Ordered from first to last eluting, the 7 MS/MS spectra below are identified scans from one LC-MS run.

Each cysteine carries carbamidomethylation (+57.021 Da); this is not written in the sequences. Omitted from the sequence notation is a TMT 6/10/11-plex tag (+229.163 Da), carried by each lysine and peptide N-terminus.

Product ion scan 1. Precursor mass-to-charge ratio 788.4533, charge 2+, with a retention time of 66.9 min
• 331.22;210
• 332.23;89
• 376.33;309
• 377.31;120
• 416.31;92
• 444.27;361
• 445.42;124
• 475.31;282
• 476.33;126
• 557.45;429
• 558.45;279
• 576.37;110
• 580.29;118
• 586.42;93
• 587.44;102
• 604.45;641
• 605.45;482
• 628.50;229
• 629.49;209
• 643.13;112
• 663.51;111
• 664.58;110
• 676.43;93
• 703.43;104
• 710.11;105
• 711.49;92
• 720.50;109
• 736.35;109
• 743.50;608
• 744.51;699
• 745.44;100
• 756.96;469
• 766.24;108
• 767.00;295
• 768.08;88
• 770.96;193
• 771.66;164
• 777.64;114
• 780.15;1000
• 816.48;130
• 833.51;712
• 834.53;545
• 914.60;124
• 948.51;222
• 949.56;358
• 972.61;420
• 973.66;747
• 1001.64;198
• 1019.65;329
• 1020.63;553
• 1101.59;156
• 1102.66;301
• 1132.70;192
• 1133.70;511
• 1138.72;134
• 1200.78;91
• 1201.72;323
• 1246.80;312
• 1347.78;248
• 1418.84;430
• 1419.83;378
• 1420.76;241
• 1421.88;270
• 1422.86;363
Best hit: TILADNDEVK
Certainty: firm
Protein's organism: Homo sapiens; Residues whose order the peaks leave open: N6-D7
Identified fragments: y5 = 833.51; y3 = 604.45; b5 = 743.50; b3 = 557.45; b7 = 972.61; b2 = 444.27; y7 = 1019.65; y1 = 376.33; y2 = 475.31; b4 = 628.50; y6 = 948.51; b1 = 331.22; y8 = 1132.70; b8 = 1101.59; y5-NH3 = 816.48; b2 iso1 = 445.42; y3-NH3 = 587.44; y3-H2O = 586.42; a2 = 416.31; b9 = 1200.78

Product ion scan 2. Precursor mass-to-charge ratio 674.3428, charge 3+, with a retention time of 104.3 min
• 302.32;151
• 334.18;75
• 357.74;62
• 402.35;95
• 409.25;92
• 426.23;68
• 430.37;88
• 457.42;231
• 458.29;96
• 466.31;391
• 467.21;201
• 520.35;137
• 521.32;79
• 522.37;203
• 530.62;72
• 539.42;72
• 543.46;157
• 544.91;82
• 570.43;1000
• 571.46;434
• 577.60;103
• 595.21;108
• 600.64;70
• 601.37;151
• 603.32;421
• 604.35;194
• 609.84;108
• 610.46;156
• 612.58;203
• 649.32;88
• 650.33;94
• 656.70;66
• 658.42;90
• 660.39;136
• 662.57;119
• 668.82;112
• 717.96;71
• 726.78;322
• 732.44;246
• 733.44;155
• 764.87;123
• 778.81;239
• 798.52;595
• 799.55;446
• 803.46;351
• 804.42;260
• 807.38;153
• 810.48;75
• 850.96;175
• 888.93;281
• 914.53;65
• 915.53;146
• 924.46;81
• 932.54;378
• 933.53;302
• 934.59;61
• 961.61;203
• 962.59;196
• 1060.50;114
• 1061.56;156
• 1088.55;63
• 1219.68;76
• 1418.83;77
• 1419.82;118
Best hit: NLLPMYQEAEHGSFR
Certainty: firm
Protein's organism: Homo sapiens; Residues whose order the peaks leave open: N1-L2, P4-M5, S13-R15
Identified fragments: b3 = 570.43; b5 = 798.52; b3 iso1 = 571.46; y5 = 603.32; y4 = 466.31; y8 = 932.54; y7 = 803.46; y12(2+) = 726.78; y6 = 732.44; b11(2+) = 778.81; b2 = 457.42; b6 = 961.61; y10(2+) = 612.58; y5 iso1 = 604.35; b12(2+) = 807.38; y5(2+) = 302.32; y9 = 1060.50; b8(2+) = 609.84; b2 iso1 = 458.29; y7(2+) = 402.35; y3 = 409.25; b10 = 1418.83; y9(2+) = 530.62; y8-H2O = 914.53

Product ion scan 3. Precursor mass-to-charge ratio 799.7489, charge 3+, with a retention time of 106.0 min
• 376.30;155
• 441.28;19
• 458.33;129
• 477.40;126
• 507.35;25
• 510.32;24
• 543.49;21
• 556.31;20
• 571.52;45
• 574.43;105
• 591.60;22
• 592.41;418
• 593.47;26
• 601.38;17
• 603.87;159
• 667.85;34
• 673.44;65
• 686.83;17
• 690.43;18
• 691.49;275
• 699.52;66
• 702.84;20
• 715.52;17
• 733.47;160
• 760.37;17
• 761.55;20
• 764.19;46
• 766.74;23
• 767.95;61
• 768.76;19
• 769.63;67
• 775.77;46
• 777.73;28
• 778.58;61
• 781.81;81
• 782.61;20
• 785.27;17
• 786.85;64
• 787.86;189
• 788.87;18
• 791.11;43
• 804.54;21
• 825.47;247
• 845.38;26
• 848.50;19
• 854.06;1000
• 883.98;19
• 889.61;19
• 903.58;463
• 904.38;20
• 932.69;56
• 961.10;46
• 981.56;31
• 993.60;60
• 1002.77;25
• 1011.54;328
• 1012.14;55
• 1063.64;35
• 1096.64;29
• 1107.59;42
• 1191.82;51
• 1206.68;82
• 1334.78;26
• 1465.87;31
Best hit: GGYGGGM(ox)PANVQMQLVDTK
Certainty: firm
Protein's organism: Homo sapiens; Residues whose order the peaks leave open: G1-Y3, G4-M7, P8-A9
Identified fragments: b15(2+) = 854.06; b16(2+) = 903.58; y3 = 592.41; b18(2+) = 1011.54; y4 = 691.49; b7 = 825.47; b13(2+) = 733.47; b11(2+) = 603.87; y1 = 376.30; y2 = 477.40; y3-H2O = 574.43; b11 = 1206.68; y4-H2O = 673.44; b9 = 993.60; y6 = 932.69; y8 = 1191.82; b17(2+) = 961.10; b10 = 1107.59; y7 = 1063.64; b12(2+) = 667.85; b13 = 1465.87; b12 = 1334.78; y3 iso1 = 593.47; b3 = 507.35; y5 = 804.54

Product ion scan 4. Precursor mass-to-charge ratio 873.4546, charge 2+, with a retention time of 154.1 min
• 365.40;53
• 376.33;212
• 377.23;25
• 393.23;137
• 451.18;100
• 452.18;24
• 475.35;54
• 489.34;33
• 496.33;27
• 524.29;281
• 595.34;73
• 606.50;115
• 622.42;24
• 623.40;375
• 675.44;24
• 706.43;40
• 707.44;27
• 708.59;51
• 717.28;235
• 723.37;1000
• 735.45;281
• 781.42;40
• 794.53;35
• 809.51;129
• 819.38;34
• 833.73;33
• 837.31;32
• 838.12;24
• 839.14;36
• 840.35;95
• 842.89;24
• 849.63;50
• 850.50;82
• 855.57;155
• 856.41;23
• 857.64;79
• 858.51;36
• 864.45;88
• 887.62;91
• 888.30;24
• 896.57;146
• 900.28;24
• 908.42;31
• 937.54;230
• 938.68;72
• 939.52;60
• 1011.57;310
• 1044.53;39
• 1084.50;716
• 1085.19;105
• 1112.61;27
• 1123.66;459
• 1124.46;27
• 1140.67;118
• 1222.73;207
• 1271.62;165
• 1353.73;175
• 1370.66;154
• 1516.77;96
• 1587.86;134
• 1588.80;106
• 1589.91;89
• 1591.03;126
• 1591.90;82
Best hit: YMVWSDEMVK
Certainty: firm
Protein's organism: Homo sapiens; Residues whose order the peaks leave open: none
Identified fragments: y7 = 1123.66; b3 = 623.40; b6 = 1011.57; b2 = 524.29; y4 = 735.45; y6 = 937.54; y1 = 376.33; y8 = 1222.73; y9 = 1353.73; b8 = 1271.62; b9 = 1370.66; b5 = 896.57; b1 = 393.23; b4 = 809.51; b7 = 1140.67; y3 = 606.50; p-H2O(2+) = 864.45; y5 = 850.50; a3 = 595.34; y6 iso1 = 938.68; y2 = 475.35; a1 = 365.40; a4 = 781.42; a7 = 1112.61; a2 = 496.33; y1 iso1 = 377.23

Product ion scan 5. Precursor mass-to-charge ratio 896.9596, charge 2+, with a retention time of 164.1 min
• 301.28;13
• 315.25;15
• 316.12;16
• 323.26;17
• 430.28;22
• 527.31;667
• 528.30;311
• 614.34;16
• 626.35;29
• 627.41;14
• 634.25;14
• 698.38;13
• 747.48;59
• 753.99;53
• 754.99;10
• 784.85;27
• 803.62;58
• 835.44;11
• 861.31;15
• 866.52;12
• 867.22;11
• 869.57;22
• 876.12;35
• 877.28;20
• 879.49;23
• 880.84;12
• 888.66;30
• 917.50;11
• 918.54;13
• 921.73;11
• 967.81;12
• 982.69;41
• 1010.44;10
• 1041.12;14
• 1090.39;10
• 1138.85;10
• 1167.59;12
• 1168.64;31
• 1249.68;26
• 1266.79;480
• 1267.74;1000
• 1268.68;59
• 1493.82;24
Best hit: APGTPTYSYVPPQW
Certainty: good
Protein's organism: Homo sapiens; Residues whose order the peaks leave open: A1-Y9, P12-W14
Identified fragments: y4 = 527.31; b10 = 1266.79; y4 iso1 = 528.30; y5 = 626.35; b10-NH3 = 1249.68; y3 = 430.28; y5 iso1 = 627.41

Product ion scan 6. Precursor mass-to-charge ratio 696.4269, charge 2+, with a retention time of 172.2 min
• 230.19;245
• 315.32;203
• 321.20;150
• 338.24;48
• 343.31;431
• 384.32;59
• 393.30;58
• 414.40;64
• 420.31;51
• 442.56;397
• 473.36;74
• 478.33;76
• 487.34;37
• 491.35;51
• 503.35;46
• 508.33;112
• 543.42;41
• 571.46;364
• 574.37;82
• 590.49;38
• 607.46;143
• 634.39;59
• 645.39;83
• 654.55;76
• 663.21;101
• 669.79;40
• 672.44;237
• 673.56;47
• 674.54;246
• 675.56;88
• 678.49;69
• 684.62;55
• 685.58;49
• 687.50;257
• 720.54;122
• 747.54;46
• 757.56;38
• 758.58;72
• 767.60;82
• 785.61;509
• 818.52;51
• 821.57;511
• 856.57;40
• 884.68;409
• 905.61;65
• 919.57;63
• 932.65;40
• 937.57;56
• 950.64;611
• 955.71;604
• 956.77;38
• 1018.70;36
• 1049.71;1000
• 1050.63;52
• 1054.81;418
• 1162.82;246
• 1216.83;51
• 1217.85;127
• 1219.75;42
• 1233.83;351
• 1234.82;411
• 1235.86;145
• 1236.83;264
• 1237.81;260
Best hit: LVETLVAVYR
Certainty: firm
Protein's organism: Homo sapiens; Residues whose order the peaks leave open: none
Identified fragments: y9 = 1049.71; y8 = 950.64; b7 = 955.71; y7 = 821.57; b5 = 785.61; b1 = 343.31; b8 = 1054.81; b6 = 884.68; b2 = 442.56; b3 = 571.46; p-H2O(2+) = 687.50; b4 = 672.44; a1 = 315.32; y2-NH3 = 321.20; y5 = 607.46; b9 = 1217.85; y6 = 720.54; y4 = 508.33; b5-H2O = 767.60; b4-H2O = 654.55; a2 = 414.40; y9 iso1 = 1050.63; y3-NH3 = 420.31; y4-NH3 = 491.35; y2 = 338.24; b4 iso1 = 673.56; a3 = 543.42; y8-H2O = 932.65; b7 iso1 = 956.77; y5-NH3 = 590.49; a5 = 757.56

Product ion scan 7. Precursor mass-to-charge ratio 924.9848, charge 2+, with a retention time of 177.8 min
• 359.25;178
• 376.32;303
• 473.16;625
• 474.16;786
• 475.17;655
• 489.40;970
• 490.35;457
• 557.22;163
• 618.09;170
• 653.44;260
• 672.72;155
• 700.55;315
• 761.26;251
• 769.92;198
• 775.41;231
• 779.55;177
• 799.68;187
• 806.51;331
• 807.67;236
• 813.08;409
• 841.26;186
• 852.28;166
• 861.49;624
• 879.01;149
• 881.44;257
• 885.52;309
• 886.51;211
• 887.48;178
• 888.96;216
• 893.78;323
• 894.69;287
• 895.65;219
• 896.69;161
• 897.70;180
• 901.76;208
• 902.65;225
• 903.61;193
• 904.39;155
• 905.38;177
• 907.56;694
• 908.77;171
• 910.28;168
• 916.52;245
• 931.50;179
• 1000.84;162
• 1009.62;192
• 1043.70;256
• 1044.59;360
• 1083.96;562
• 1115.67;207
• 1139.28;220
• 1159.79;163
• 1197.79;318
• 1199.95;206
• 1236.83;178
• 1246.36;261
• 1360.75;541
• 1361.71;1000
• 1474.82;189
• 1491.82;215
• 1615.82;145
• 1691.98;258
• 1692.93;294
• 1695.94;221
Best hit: EMYYNIAMDLK
Certainty: good
Protein's organism: Homo sapiens; Residues whose order the peaks leave open: M2-Y3, Y4-I6, A7-D9
Identified fragments: y2 = 489.40; b9 = 1360.75; y5 = 806.51; y1 = 376.32; b3 = 653.44; b6 = 1043.70; y6-NH3 = 902.65; b1 = 359.25

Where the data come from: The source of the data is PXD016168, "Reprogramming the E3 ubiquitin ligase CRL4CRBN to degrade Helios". The sample was prepared from Homo sapiens. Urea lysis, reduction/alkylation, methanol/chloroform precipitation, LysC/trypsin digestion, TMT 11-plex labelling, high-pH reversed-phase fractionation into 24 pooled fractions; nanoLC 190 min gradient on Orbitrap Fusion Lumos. Sample conditions: run type: fraction series; strain: Jurkat; material: cells; health: T-cell acute lymphoblastic leukemia cell line; time: 4 hours; tmt channels: vehicle (DMSO) x3, ALV1 1 µM, ALV2 1 µM; fraction: 17. Enzymatic digestion was performed using trypsin. Spectra from Orbitrap Fusion Lumos, fragmentation method CID. Fragment tolerance: 0.5 m/z.